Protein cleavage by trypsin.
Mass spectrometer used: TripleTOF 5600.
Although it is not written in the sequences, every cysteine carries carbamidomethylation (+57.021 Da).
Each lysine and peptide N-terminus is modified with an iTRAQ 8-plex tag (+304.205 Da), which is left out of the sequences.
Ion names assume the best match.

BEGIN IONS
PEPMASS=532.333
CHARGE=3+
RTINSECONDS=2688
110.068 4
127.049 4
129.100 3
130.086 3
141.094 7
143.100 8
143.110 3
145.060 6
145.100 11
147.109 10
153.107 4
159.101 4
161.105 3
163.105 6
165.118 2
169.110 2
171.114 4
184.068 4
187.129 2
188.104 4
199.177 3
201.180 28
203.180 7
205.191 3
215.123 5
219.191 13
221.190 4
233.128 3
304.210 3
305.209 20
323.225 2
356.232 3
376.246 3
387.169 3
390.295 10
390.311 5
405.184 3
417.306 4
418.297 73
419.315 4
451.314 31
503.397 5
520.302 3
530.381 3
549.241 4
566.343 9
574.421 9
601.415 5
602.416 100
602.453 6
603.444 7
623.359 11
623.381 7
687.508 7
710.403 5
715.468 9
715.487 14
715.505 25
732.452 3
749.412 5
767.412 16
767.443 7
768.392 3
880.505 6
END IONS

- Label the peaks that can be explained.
  451.314: y1 +K | 566.343: y2 +D | 623.359: y3 +G | 710.403: y4 +S | 767.412: y5 +G | 880.505: y6 +L | 418.297: b1 +I | 602.416: b3 +LA | 715.505: b4 +L | 749.412: y5-H2O | 390.295: a1 | 574.421: a3 | 687.508: a4 | 127.049: internal-GS-H2O | 145.060: internal-GS | 171.114: internal-LG | 305.209: cleaved tag

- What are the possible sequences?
  * ILALLGSGDK | 99%

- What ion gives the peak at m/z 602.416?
  The ion at m/z 602.416 is b3, corresponding to the first 3 residues (ILA), charge 1+.

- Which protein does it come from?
  AP-4 complex subunit epsilon (Ahy_Scaffold1g107287, A0A444WV44), residues 269 to 278.

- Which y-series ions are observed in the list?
  y1, y2, y3, y4, y5 and y6.

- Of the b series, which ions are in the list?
  b1, b3 and b4.